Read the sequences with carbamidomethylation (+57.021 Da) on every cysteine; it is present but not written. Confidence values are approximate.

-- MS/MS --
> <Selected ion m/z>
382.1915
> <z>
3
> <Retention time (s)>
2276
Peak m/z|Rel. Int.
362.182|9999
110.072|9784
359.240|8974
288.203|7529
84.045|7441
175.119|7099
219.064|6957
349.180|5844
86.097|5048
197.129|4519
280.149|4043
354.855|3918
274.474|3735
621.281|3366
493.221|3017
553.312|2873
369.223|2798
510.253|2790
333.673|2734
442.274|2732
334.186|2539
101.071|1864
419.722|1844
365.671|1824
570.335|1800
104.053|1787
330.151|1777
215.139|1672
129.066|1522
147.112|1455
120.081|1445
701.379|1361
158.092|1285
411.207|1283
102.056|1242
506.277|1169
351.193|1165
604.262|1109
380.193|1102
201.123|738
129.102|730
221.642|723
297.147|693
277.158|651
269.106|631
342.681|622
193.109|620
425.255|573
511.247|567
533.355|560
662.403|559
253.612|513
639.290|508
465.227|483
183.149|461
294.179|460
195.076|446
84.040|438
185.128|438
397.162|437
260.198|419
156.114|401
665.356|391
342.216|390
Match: EIHMQM[Oxidation]ALR
Posterior probability: 0.98
Calculated mass: 1143.5529 Da | Cleavages seen: 5 of 8 | Source protein: Fat-body protein 1 (Fbp1, Q04691) | Species: Drosophila melanogaster | Order not shown by the fragments: E1-H3, M4-Q5
Peak identities:
| m/z | ion |
|---|---|
| 84.045 | immonium E-H2O |
| 86.097 | immonium L/I |
| 101.071 | immonium Q |
| 102.056 | a1 |
| 104.053 | immonium M |
| 110.072 | immonium H |
| 158.092 | y1-NH3 |
| 175.119 | y1 |
| 185.128 | internal AL |
| 215.139 | a2 |
| 269.106 | internal HM |
| 288.203 | y2 |
| 342.216 | y3-NH3 |
| 359.240 | y3 |
| 362.182 | b3-H2O |
| 380.193 | b3 |
| 397.162 | internal HMQ |
| 442.274 | y4-CH4SO |
| 493.221 | b4-H2O |
| 506.277 | y4 |
| 510.253 | internal IHMQ |
| 570.335 | y5-CH4SO |
| 621.281 | b5-H2O |
| 639.290 | b5 |
| 701.379 | y6-CH4SO |

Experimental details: Sampled organism(s): Drosophila melanogaster. Sample details: material: flight muscle. Peptides were generated by digestion with trypsin. Instrument: Q Exactive HF; fragmentation: HCD.